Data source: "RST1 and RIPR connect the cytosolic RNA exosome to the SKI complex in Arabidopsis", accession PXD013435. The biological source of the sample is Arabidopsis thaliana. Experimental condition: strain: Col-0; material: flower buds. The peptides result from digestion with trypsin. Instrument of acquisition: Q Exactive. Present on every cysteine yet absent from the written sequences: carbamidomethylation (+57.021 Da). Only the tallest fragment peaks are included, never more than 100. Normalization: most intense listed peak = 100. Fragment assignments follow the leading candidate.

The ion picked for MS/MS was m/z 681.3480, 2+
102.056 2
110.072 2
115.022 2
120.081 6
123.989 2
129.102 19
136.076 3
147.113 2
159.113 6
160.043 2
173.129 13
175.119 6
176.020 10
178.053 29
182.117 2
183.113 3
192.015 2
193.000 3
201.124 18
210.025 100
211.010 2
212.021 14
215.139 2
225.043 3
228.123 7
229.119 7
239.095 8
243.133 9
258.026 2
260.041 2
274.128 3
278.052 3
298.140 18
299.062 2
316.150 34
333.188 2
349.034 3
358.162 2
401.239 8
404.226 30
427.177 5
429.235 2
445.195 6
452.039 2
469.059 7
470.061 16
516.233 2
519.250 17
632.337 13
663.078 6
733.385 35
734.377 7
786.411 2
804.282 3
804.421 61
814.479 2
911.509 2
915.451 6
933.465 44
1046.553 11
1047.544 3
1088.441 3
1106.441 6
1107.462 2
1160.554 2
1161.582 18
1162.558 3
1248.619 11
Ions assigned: 175.119: y1 +R, 333.188: y3 +GT, 404.226: y4 +A, 519.250: y5 +D, 632.337: y6 +L, 733.385: y7 +T, 804.421: y8 +A, 933.465: y9 +E, 1046.553: y10 +L, 1161.582: y11 +D, 1248.619: y12 +S, 201.124: b2 +LS, 316.150: b3 +D, 429.235: b4 +L, 786.411: y8-H2O, 915.451: y9-H2O, 183.113: b2-H2O, 298.140: b3-H2O, 173.129: a2, 401.239: a4, 215.139: int. TL, 229.119: int. DL, 243.133: int. LE, 358.162: int. DLE, 445.195: int. SDLE, 102.056: immonium E
Proposed peptides:
  LSDLEATLDAGTR [99%]
Modifications: none
Mass error: -1.5 ppm